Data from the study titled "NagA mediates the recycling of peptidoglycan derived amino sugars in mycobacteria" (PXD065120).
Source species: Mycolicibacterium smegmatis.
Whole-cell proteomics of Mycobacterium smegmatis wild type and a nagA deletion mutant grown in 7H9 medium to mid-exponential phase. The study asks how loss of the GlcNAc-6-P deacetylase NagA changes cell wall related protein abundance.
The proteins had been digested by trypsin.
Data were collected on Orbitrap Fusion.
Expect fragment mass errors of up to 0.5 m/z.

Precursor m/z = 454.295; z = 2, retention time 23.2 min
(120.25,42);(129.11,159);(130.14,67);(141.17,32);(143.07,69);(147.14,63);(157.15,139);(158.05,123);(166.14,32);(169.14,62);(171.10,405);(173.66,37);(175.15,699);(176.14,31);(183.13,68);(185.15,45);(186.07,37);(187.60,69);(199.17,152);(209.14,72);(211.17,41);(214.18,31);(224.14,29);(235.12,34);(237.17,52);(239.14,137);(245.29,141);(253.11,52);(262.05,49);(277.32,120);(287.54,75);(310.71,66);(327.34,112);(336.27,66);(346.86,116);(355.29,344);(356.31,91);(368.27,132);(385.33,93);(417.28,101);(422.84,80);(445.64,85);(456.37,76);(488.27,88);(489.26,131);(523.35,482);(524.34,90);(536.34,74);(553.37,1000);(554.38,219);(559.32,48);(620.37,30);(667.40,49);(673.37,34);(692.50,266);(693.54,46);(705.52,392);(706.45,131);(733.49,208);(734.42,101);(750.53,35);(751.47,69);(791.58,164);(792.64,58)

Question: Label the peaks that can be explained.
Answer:
- y1+ +R, 175.15
- y3+ +PL, 385.33
- y4+ +A, 456.37
- y5+ +P, 553.37
- y5++, 277.32
- b2+ +VV, 199.17
- b3+ +R, 355.29
- b5+ +PA, 523.35
- b6+ +P, 620.37
- b7+ +L, 733.49
- y1-H2O+, 157.15
- y3-NH3+, 368.27
- y5-NH3+, 536.34
- y6-NH3+, 692.50
- y7-NH3+, 791.58
- a2+, 171.10
- a3+, 327.34
- a7+, 705.52
- precursor-H2O++, 445.64
- b3+ iso1, 356.31
- b5+ iso1, 524.34
- y5+ iso1, 554.38
- y6-NH3+ iso1, 693.54
- b7+ iso1, 734.42
- y7-NH3+ iso1, 792.64

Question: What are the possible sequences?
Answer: VVRPAPLR [secure, 99%]